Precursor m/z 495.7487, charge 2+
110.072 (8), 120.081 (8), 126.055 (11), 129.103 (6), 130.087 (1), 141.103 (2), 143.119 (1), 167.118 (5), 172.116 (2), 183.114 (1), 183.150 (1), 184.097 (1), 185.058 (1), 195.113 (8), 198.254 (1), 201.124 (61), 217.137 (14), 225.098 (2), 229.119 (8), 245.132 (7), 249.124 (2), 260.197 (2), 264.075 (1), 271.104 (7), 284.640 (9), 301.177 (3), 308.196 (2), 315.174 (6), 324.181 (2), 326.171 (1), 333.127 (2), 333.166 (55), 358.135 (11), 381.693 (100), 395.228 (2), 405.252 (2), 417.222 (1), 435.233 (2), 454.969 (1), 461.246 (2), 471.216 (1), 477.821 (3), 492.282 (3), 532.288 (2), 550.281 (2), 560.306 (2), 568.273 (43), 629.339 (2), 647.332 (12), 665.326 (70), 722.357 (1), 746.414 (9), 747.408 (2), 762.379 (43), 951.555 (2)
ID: DLPPPISHD 0.99
Modified residues: none
Chemical formula: C44H67N11O15
Monoisotopic mass: 989.4818 Da
Cleavages seen: 6 of 8
Observed mass: 989.483 Da
Order not shown by the fragments: D1-L2, H8-D9
Fragment matches: 381.693 y7++; 665.326 y6; 201.124 a2; 333.166 y6++; 568.273 y5; 762.379 y7; 358.135 y3; 284.640 y5++; 229.119 b2; 110.072 H immonium; 195.113 int(PP); 271.104 y2; 167.118 int(PP-CO); 492.282 int(PPPIS); 629.339 int(PPPISH); 532.288 int(PPISH); 395.228 int(PPIS); 308.196 int(LPP); 225.098 int(SH); 405.252 int(LPPP); 435.233 int(PISH); 326.171 b3; 471.216 y4

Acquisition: The biological material was derived from Homo sapiens. The peptide ions were fragmented by HCD.